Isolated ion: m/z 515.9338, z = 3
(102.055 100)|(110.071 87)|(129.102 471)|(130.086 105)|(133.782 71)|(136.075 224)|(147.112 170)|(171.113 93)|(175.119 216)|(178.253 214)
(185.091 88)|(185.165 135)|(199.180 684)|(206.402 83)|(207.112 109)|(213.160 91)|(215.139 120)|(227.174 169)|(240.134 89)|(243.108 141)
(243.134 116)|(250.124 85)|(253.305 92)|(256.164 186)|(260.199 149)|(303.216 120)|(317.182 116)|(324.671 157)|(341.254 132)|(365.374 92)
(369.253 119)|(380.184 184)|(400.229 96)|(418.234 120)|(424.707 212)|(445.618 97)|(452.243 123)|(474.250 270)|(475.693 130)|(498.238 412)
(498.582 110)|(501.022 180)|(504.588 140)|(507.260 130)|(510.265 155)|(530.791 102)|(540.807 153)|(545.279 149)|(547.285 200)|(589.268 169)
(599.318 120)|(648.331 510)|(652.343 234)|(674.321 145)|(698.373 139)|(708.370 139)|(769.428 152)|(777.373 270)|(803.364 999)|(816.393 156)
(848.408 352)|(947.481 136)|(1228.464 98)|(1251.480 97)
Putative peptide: NQDKLVAETEDRK 99%
Modified residues: none | Chemical formula: C63H108N20O25 | Calculated monoisotopic mass: 1544.7794 Da | Share of listed intensity explained: 40% | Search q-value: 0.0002 | Neutral mass: 1544.780 Da
Peak labels:
imm E 102.055
y1-H2O 129.102
y1-NH3 130.086
y1 147.112
b2 243.108
y2 303.216
y5 2+ 324.671
int KLV 341.254
y6-H2O 2+ 380.184
y3-H2O 400.229
y3 418.234
y7 2+ 424.707
y8 2+ 474.250
p-NH3 3+ 510.265
y9 2+ 530.791
y4 547.285
b5 599.318
y5 648.331
y11 2+ 652.343
b6 698.373
b7 769.428
y6 777.373
y7 848.408
y8 947.481

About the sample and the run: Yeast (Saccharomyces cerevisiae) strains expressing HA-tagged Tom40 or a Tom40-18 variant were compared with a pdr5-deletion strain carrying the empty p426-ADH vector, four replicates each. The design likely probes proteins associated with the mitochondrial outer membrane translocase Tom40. Sample conditions: organism: Saccharomyces cerevisiae. enzyme=trypsin. How were the ions fragmented? By HCD.